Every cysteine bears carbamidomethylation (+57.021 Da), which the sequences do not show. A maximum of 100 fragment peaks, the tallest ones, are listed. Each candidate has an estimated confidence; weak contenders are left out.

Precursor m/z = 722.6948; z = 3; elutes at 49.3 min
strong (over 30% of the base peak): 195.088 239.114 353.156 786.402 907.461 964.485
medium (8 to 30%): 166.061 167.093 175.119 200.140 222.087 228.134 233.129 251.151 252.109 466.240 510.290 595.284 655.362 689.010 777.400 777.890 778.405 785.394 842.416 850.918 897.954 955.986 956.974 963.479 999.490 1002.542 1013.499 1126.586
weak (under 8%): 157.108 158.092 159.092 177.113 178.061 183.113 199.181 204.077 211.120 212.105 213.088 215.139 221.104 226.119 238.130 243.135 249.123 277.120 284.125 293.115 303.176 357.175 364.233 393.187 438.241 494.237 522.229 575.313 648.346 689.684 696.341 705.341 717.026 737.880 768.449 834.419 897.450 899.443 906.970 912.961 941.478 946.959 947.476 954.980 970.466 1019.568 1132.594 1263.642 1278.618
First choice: THNLEP(ox)YFESFINNLRR
Confidence: doubtful, 35%
Lower-ranked matches: anything else (leaning, 65%)
Observed mass: 2165.063 Da
Annotation: 157.108 [y1-H2O], 158.092 [y1-NH3], 175.119 [y1], 200.140 [internal NL-CO], 211.120 [a2], 215.139 [internal LE-CO], 221.104 [b2-H2O], 228.134 [internal NL], 239.114 [b2], 243.135 [internal LE], 249.123 [internal P(ox)Y-CO], 252.109 [internal HN], 277.120 [internal P(ox)Y], 353.156 [b3], 357.175 [internal NLE], 466.240 [b4], 494.237 [internal HNLE], 510.290 [y8 2+], 595.284 [b5], 648.346 [y10 2+], 655.362 [y5-NH3], 689.010 [y16 3+], 717.026 [p-NH3 3+], 768.449 [y6-NH3], 777.400 [y12-H2O 2+], 777.890 [y12-NH3 2+], 786.402 [y12 2+], 842.416 [y13-NH3 2+], 850.918 [y13 2+], 907.461 [y14 2+], 964.485 [y15 2+], 1002.542 [y8-NH3], 1019.568 [y8]

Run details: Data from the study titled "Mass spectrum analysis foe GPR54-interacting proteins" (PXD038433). The sample derives from Mus musculus. Experimental condition: strain: RAW264.7; material: macrophage cell line whole-cell lysate; time: 20 minutes; extract: anti-Gpr54 immunoprecipitation, on-bead tryptic digest. The peptides result from digestion with trypsin. These are HCD spectra acquired on Q Exactive.